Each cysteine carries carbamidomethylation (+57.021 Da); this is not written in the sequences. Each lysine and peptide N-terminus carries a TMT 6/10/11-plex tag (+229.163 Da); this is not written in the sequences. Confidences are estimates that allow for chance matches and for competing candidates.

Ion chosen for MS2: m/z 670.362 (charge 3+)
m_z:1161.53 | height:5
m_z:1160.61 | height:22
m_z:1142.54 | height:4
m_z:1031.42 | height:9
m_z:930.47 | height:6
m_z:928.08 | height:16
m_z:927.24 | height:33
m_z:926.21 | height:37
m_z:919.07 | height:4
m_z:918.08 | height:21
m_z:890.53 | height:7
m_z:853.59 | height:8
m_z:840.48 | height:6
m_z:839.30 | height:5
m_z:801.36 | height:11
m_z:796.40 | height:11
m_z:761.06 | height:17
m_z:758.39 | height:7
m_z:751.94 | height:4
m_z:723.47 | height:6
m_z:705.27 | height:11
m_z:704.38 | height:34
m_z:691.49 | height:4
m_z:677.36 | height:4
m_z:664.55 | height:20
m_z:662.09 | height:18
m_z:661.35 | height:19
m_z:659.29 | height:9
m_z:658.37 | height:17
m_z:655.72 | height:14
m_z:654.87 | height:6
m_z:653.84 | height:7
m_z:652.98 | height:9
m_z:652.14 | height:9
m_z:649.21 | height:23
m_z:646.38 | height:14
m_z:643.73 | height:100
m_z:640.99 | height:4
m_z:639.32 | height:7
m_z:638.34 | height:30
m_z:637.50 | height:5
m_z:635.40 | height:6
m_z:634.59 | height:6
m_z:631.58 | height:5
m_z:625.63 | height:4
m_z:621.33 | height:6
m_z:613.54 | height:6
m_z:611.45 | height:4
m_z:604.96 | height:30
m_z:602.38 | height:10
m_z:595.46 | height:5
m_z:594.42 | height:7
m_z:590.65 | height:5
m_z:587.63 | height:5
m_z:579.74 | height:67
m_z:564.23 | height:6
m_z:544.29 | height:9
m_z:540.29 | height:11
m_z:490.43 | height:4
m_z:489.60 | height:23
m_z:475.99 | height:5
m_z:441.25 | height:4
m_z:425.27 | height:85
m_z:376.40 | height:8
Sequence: KFDETEQALANER - near certain
Source protein: Probable ATP-dependent RNA helicase DDX46 (DDX46, Q7L014)
Position in protein: 779-791
Precursor neutral mass: 2008.064 Da
Peak labels:
b3++	425.27
b5++	540.29
b1	587.63
y5	602.38
b6++	604.96
y11++	638.34
p-H2O+++	664.55
b8++	704.38
b9++	761.06
b10++	796.40
y7	801.36
b11++	853.59
b12++	918.08
y8	930.47
y9	1031.42
y10	1160.61
y10 iso1	1161.53

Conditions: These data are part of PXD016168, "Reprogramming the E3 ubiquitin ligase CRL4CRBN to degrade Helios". The analysed material came from Homo sapiens. Conditions of this sample: run type: fraction series; strain: Jurkat; material: cells; health: T-cell acute lymphoblastic leukemia cell line; time: 4 hours; tmt channels: vehicle (DMSO) x3, ALV1 1 µM, ALV2 1 µM; fraction: 3. Peptides were generated by digestion with trypsin. Fragmentation: CID; instrument: Orbitrap Fusion Lumos. MS2 resolution: low (0.5 m/z tolerance).